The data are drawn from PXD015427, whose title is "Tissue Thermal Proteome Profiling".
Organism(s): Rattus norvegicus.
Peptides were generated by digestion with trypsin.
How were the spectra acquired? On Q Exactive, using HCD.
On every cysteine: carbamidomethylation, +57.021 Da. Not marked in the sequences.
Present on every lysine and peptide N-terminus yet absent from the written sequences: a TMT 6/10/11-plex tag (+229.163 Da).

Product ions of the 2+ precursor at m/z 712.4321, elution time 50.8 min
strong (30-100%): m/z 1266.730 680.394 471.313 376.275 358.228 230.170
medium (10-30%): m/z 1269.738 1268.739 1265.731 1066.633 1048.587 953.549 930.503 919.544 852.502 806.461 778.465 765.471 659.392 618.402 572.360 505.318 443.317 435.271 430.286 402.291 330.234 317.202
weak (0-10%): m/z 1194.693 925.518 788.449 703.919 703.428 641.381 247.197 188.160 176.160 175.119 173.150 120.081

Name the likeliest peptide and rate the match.
  QLTSFIEK (0.99)

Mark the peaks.
376.275 [y1] | 505.318 [y2] | 618.402 [y3] | 765.471 [y4] | 852.502 [y5] | 953.549 [y6] | 1066.633 [y7] | 358.228 [b1] | 471.313 [b2] | 572.360 [b3] | 659.392 [b4] | 806.461 [b5] | 919.544 [b6] | 1048.587 [b7] | 641.381 [b4-H2O] | 788.449 [b5-H2O] | 330.234 [a1] | 443.317 [a2] | 778.465 [a5] | 703.428 [precursor-H2O 2+] | 703.919 [precursor-NH3 2+] | 120.081 [immonium F] | 230.170 [tag ion]

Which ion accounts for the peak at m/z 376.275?
m/z 376.275, ion y1, the last residue (K), charge 1+.